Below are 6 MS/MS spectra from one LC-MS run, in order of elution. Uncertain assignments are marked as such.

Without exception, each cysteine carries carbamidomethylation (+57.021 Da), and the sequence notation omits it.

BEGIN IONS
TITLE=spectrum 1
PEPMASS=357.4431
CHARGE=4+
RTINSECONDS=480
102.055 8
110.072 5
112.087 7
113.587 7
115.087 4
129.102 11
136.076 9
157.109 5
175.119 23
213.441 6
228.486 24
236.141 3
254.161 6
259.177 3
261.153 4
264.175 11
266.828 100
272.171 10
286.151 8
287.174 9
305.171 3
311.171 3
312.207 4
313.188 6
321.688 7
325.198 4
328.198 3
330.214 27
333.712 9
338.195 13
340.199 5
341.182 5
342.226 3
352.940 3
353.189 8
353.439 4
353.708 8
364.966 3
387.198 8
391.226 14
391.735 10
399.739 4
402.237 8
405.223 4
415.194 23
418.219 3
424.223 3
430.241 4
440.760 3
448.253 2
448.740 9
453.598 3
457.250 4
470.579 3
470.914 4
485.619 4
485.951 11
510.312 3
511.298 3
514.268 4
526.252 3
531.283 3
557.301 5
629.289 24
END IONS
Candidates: {"REEVN[Deamidated]DRPVRR": "99%"}
Organism: Homo sapiens | Measured neutral mass: 1425.743 Da
Explained peaks: E immonium 102.055, R-NH3 immonium 112.087, y1-H2O 157.109, y1 175.119, y5³⁺ 228.486, int. RP 254.161, y4²⁺ 264.175, y6³⁺ 266.828, b2 286.151, y7³⁺ 305.171, y5-NH3²⁺ 333.712, y8³⁺ 338.195, y5²⁺ 342.226, p-H2O⁴⁺ 352.940, p-NH3⁴⁺ 353.189, p-NH3⁴⁺+i 353.439, a3 387.198, y6-NH3²⁺ 391.226, y6²⁺ 399.739, b3 415.194, b10³⁺ 418.219, y10³⁺ 424.223, y7-H2O²⁺ 448.253, y7-NH3²⁺ 448.740, y7²⁺ 457.250, y4-NH3 510.312, b4 514.268, b5 629.289

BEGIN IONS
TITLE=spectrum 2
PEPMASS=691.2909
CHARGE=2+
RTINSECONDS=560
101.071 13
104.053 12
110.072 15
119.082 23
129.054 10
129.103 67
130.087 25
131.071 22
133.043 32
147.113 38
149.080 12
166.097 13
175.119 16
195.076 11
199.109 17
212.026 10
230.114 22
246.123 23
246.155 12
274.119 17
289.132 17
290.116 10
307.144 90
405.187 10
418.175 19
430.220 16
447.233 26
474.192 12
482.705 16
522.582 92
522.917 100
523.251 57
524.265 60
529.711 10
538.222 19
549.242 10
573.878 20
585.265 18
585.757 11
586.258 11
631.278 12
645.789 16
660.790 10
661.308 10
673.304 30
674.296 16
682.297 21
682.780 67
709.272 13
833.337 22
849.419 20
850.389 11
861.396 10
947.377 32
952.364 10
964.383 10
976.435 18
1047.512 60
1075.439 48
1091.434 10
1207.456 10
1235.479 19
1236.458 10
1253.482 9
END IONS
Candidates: {"SWRNECNQCK": "99%"}
Organism: Homo sapiens | Measured neutral mass: 1380.567 Da | Peptide ends: one end was not made by the enzyme
Explained peaks: Q immonium 101.071, y1-H2O 129.103, y1-NH3 130.087, C(cam) immonium 133.043, y1 147.113, a2 246.123, b2 274.119, y2-H2O 289.132, y2-NH3 290.116, y2 307.144, y3-NH3 418.175, b3 430.220, b7²⁺ 474.192, b8-NH3²⁺ 529.711, b8²⁺ 538.222, y4 549.242, b5 673.304, p-NH3²⁺ 682.780, y5 709.272, b6 833.337, b7 947.377, y7 952.364, b8 1075.439, y8-NH3 1091.434, b9 1235.479

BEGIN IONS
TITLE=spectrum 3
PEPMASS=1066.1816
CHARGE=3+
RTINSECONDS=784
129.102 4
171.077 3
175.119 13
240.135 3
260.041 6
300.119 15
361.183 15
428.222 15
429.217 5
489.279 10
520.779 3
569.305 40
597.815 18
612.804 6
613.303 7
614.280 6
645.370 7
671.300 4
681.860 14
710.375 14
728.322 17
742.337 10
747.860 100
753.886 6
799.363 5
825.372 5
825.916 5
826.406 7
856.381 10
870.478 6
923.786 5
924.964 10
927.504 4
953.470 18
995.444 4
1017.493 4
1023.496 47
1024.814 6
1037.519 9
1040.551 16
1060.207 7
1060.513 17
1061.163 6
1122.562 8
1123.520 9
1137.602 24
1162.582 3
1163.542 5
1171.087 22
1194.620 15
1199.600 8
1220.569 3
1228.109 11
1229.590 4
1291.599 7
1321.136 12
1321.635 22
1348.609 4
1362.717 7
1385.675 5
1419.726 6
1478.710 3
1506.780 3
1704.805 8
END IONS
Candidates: {"GAP[Oxidation]GEKGEGGPP[Oxidation]GVAGP[Oxidation]P[Oxidation]GGSGPAGPP[Oxidation]GPQGVKGER": "45%", "GAP[Oxidation]GEKGEGGP[Oxidation]P[Oxidation]GVAGPP[Oxidation]GGSGPAGPP[Oxidation]GPQGVKGER": "10%"}
Same sequence; the site is what is uncertain.
Measured neutral mass: 3195.523 Da
Explained peaks for the first candidate: int. P[Oxidation]G 171.077, y1 175.119, int. P[Oxidation]GE 300.119, y3 361.183, y4 489.279, y10²⁺ 520.779, y11²⁺ 569.305, y12²⁺ 597.815, int. P[Oxidation]GEKGE 614.280, y6 645.370, y14²⁺ 681.860, y15²⁺ 710.375, b8 742.337, y16²⁺ 753.886, b9 799.363, b10 856.381, y8 870.478, y9 927.504, y34³⁺ 1023.496, y23²⁺ 1037.519, y10 1040.551, p-NH3³⁺ 1060.513, y25²⁺ 1122.562, y11 1137.602, y26-NH3²⁺ 1162.582, y26²⁺ 1171.087, y12 1194.620, y27²⁺ 1199.600, y28²⁺ 1228.109, y30²⁺ 1321.136, y30²⁺+i 1321.635, y14 1362.717, y15 1419.726, y16 1506.780

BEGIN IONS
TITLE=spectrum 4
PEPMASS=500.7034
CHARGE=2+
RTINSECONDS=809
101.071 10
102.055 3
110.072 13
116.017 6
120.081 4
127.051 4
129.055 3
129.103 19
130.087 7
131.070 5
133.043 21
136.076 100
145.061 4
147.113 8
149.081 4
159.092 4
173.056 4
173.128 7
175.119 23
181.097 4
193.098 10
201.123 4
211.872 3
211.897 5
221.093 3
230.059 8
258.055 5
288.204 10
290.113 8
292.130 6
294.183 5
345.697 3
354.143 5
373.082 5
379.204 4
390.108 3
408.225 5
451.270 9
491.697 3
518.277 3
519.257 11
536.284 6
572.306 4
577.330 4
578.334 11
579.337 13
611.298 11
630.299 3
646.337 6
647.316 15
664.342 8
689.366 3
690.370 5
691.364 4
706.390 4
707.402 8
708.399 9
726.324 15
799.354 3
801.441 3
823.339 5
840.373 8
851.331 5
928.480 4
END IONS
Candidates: {"CNDCYLR": "99%"}
Organism: Homo sapiens | Measured neutral mass: 999.392 Da | Peptide ends: one end was not made by the enzyme
Explained peaks: a1 133.043, Y immonium 136.076, y1 175.119, b2-NH3 258.055, y2 288.204, b3-NH3 373.082, b3 390.108, y3 451.270, p-H2O²⁺ 491.697, y4 611.298, y5 726.324, y6-NH3 823.339, y6 840.373

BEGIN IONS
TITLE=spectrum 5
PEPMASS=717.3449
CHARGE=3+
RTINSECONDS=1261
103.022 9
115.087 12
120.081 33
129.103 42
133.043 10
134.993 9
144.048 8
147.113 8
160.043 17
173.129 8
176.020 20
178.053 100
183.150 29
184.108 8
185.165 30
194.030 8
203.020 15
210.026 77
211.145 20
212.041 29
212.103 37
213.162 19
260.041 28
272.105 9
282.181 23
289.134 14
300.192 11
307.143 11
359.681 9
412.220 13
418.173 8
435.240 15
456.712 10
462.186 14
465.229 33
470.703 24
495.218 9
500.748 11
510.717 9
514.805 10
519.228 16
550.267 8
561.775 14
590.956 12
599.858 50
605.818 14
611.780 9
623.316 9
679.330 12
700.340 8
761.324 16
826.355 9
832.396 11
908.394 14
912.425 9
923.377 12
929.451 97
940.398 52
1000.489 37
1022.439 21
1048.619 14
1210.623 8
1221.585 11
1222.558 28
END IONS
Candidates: none found
Measured neutral mass: 2149.013 Da

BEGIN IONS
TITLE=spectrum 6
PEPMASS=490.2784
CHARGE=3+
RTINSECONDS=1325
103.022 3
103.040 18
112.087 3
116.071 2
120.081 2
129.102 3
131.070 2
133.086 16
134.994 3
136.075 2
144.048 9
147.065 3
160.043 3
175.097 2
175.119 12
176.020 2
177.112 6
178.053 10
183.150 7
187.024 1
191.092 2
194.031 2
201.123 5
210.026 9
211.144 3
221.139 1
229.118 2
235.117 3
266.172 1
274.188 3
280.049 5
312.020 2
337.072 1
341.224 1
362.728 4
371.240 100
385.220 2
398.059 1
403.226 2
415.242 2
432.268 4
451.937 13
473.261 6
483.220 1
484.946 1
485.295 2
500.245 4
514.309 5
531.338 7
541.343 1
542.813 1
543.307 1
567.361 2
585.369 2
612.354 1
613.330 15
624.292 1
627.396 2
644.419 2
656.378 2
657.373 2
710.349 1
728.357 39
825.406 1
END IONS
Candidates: {"EP[Oxidation]KELDPIVTRR": "70%"}
Measured neutral mass: 1467.813 Da
Explained peaks: R-NH3 immonium 112.087, y1 175.119, int. PI-CO 183.150, int. VT 201.123, int. PI 211.144, int. LD 229.118, y4²⁺ 266.172, y6-NH3²⁺ 362.728, y6²⁺ 371.240, y3-NH3 415.242, y3 432.268, y8²⁺ 485.295, y4-NH3 514.309, y4 531.338, int. PIVTR 567.361, y5-NH3 627.396, y5 644.419, b6 728.357, b7 825.406

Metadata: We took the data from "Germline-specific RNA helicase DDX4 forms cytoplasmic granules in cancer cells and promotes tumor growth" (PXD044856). The sample was prepared from Homo sapiens. Conditions of this sample: treatment: anti-DDX4 immunoprecipitation; extract: immunoprecipitate. Proteolytic enzyme: trypsin. Acquisition: HCD on LTQ Orbitrap Elite.